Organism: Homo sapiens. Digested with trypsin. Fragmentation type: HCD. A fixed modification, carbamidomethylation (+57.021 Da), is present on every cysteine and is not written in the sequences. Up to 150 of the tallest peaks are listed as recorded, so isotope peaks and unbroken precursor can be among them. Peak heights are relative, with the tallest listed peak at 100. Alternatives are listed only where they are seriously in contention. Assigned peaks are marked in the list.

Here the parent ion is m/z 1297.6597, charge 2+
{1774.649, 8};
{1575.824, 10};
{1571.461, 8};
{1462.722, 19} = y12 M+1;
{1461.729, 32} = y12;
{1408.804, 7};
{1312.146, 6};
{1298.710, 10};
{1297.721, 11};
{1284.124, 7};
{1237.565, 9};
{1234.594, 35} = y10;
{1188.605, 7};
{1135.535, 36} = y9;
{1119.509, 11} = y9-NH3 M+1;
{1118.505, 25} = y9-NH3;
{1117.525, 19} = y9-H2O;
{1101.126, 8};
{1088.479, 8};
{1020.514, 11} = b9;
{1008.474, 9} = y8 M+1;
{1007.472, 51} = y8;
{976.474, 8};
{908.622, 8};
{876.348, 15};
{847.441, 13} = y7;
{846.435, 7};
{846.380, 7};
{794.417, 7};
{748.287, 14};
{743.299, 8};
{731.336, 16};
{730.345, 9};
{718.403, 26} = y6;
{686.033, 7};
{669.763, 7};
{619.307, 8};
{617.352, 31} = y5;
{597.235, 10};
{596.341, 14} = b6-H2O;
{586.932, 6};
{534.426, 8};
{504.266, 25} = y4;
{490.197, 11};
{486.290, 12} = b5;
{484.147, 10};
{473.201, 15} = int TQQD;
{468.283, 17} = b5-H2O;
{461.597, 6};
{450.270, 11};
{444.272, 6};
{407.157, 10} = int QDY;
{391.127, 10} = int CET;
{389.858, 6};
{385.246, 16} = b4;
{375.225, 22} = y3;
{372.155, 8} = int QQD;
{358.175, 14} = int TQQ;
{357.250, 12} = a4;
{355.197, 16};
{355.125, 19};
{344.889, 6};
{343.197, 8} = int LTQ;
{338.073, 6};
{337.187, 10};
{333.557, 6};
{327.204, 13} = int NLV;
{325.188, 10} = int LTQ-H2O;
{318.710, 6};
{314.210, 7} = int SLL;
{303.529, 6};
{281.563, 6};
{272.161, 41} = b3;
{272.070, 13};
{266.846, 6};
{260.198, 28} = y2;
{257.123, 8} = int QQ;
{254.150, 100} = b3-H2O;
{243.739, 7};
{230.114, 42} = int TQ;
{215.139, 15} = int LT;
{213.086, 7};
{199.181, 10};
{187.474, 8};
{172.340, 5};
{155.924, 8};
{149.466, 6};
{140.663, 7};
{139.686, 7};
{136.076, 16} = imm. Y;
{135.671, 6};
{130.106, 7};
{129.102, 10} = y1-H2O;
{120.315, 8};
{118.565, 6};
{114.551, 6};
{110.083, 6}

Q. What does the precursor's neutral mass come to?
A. Neutral mass = 2 × (m/z − 1.00728) = 2593.305 Da.

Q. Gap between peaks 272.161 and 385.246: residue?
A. For a gap of 113.085, the match is leucine or isoleucine (L/I), with residue mass 113.084.

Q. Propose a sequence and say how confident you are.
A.
- ASLLTQQDYINLVQCETLEDLK [almost certain]

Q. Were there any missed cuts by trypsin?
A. None present.

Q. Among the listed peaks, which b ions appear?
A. b3, b4, b5 and b9.